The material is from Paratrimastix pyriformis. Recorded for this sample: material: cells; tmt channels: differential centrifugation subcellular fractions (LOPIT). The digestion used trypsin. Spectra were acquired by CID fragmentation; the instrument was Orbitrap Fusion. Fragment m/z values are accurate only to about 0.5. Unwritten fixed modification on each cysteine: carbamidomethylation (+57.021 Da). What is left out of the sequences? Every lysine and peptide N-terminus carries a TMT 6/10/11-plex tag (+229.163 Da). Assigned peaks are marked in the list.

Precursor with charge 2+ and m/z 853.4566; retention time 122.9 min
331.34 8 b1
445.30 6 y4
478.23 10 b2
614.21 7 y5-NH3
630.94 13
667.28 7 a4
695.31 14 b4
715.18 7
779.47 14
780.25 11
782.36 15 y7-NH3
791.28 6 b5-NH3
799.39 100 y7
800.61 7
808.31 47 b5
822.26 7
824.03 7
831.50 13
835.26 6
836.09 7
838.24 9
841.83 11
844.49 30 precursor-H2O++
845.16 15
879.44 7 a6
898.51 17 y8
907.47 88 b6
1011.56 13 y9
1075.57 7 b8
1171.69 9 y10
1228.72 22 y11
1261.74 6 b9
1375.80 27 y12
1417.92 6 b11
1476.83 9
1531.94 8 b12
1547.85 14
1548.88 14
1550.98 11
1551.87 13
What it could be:
1) TFGCLVPAWGVNR [firm]
Mods: only the fixed ones; Elemental formula: C75[13C]4H121N20[15N]O19S; Theoretical neutral mass: 1704.8973 Da; Mass error: +0.8 ppm; Bond coverage: 10 of 12; Organism: Paratrimastix pyriformis; Cleavage: one end was not made by the enzyme